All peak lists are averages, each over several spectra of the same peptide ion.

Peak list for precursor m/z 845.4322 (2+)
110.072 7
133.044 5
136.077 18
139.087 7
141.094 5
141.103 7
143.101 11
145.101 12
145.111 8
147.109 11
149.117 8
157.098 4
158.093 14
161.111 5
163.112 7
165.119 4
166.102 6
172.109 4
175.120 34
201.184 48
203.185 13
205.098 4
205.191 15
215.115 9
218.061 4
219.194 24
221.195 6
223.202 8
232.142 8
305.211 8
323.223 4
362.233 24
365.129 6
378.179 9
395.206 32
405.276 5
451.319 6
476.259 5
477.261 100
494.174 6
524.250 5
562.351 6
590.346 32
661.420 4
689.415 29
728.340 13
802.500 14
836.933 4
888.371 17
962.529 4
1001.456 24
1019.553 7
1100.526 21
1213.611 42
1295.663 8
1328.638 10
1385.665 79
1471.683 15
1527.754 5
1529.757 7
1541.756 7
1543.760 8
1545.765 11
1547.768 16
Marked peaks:
175.12 → y1
232.14 → y2
395.21 → y3
524.25 → y4
728.34 → y6
888.37 → y7
1001.46 → y8
1100.53 → y9
1213.61 → y10
1328.64 → y11
362.23 → b1
477.26 → b2
590.35 → b3
689.42 → b4
802.50 → b5
962.53 → b6
1019.55 → b7
1295.66 → b9
158.09 → y1-NH3
215.12 → y2-NH3
378.18 → y3-NH3
562.35 → a3
661.42 → a4
205.10 → int GF
218.06 → int C(+57.02)G
365.13 → int C(+57.02)GF
494.17 → int C(+57.02)GFE
133.04 → immonium C(cam)
136.08 → immonium Y
305.21 → cleaved tag
Likeliest peptide: (+304.21)-GDIVLC(+57.02)GFEYGR
Confidence in the match: almost certain
Other contenders: none found
Monoisotopic mass: 1688.8499 Da | From protein: Translation initiation factor IF-2 (infB, P0A705) | Taxon: Escherichia coli | Order not shown by the fragments: none

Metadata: The biological material was derived from Escherichia coli. The spectra were recorded with HCD fragmentation.